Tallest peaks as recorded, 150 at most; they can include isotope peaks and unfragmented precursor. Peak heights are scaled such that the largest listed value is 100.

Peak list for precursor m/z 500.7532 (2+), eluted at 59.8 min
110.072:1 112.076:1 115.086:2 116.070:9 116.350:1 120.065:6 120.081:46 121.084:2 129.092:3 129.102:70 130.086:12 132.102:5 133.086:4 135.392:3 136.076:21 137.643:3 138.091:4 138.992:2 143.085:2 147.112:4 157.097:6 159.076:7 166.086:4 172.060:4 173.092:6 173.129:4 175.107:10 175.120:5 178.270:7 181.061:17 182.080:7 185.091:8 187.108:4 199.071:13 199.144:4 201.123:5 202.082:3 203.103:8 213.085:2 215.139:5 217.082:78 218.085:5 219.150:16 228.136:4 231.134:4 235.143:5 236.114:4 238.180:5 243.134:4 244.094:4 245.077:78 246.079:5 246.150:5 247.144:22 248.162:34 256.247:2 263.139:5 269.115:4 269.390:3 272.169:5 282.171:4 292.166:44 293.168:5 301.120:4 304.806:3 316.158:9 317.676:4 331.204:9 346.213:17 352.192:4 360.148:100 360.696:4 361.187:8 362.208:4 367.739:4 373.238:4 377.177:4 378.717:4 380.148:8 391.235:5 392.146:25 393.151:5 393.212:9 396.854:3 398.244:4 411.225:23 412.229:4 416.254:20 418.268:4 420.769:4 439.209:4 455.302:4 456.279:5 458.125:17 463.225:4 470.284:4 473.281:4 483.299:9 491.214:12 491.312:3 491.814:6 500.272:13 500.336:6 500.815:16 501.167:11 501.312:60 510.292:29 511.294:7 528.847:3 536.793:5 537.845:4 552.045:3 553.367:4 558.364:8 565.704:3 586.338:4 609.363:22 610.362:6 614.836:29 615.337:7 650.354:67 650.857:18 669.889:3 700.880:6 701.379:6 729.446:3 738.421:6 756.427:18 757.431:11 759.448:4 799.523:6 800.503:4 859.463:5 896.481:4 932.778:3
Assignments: {"120.065": "y1", "248.162": "y2", "411.225": "y3", "510.292": "y4", "609.363": "y5", "756.427": "y6", "378.717": "y6++", "245.077": "b2", "392.146": "b3", "491.214": "b4", "231.134": "y2-NH3", "393.212": "y3-H2O", "738.421": "y6-H2O", "217.082": "a2", "346.213": "internal-FVV", "362.208": "internal-VVY", "391.235": "internal-VYK", "120.081": "imm. F", "136.076": "imm. Y", "121.084": "imm. F isotope", "218.085": "a2 isotope", "246.079": "b2 isotope", "393.151": "b3 isotope", "412.229": "y3 isotope", "511.294": "y4 isotope", "610.362": "y5 isotope", "757.431": "y6 isotope"}
Top hit: DEFVVYKT - 99%
PTMs: none | Formula: C47H69N9O15 | Calculated mass: 999.4913 Da | Precursor error: +0.5 ppm | Species: Homo sapiens | Precursor neutral mass: 999.492 Da | Stretches of unproven order: D1-E2

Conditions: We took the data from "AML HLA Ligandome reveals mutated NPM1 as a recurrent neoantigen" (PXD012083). Organism: Homo sapiens. Recorded for this sample: clinical group: acute myeloid leukemia; extract: HLA-bound peptides (immunoprecipitation). Was there a digestion step? No, the peptides were measured without protease treatment. Fragmentation | HCD.